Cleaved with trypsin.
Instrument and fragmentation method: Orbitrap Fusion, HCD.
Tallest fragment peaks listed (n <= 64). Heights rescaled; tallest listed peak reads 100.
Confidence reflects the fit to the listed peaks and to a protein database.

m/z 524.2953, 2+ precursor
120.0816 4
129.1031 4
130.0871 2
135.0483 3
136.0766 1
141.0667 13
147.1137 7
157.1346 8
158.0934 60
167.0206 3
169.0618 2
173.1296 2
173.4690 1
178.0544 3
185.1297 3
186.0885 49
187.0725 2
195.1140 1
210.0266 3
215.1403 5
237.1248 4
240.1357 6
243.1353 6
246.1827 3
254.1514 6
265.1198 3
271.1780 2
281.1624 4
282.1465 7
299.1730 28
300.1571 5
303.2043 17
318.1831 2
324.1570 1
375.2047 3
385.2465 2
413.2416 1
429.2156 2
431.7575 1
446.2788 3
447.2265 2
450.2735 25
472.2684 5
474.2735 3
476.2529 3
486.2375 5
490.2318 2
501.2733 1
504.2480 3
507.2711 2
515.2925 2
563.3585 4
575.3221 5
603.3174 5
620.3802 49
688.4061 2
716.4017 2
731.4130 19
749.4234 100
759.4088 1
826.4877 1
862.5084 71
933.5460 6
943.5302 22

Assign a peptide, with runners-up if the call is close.
NAIEGIFGVK (prob. 0.99)

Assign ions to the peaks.
120.0816 -> imm(F) | 129.1031 -> y1-H2O | 130.0871 -> y1-NH3 | 147.1137 -> y1 | 157.1346 -> int AI-CO | 158.0934 -> a2 | 169.0618 -> b2-NH3 | 185.1297 -> int AI | 186.0885 -> b2 | 187.0725 -> int EG | 215.1403 -> int IE-CO | 243.1353 -> int IE | 246.1827 -> y2 | 271.1780 -> a3 | 281.1624 -> b3-H2O | 282.1465 -> b3-NH3 | 299.1730 -> b3 | 300.1571 -> int IEG | 303.2043 -> y3 | 318.1831 -> int GIF | 375.2047 -> int GIFG | 413.2416 -> int IEGI | 431.7575 -> y8²⁺ | 447.2265 -> int EGIF | 450.2735 -> y4 | 515.2925 -> parent-H2O²⁺ | 563.3585 -> y5 | 620.3802 -> y6 | 731.4130 -> y7-H2O | 749.4234 -> y7 | 862.5084 -> y8 | 933.5460 -> y9

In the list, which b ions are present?
b2 and b3.

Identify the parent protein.
Large ribosomal subunit protein uL23 (rplW, Q1Q136, Kuenenia stuttgartiensis), residues 41 to 50.

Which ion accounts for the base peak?
The ion y7 gives the peak at m/z 749.4234; it corresponds to the last 7 residues (EGIFGVK), charge 1+.